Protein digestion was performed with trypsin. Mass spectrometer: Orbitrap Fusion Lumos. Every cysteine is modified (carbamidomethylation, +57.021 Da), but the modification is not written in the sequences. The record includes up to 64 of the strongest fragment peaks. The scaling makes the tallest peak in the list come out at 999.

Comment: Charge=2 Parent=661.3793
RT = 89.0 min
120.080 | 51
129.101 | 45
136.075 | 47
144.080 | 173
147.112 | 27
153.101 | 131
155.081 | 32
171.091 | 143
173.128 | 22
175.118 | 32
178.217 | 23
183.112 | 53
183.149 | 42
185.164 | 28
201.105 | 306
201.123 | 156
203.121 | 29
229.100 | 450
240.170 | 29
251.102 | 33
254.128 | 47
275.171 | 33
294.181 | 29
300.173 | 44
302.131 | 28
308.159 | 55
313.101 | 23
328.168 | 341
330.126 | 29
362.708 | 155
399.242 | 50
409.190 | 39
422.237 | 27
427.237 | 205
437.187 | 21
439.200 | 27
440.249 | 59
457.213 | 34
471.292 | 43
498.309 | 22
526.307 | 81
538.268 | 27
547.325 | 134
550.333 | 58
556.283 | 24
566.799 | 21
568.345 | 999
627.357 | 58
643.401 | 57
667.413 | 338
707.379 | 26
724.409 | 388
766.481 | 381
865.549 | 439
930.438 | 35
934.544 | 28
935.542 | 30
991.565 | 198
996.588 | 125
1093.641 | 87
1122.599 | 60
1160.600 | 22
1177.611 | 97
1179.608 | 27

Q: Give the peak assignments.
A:
147.112  y1
275.171  y3
471.292  y5
568.345  y6
667.413  y7
766.481  y8
865.549  y9
996.588  y10
1093.641  y11
547.325  y11²⁺
457.213  b4
556.283  b5
129.101  y1-H2O
308.159  b3-H2O
439.200  b4-H2O
538.268  b5-H2O
201.123  a2
201.105  PM-CO internal
229.100  PM internal
294.181  VPP internal
328.168  VPM internal
422.237  PPVGA internal
427.237  VPMV internal
526.307  PMVVV internal

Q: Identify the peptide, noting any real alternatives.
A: EVPMVVVPPVGAK
Probability correct: 0.99

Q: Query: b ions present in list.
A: b4 and b5.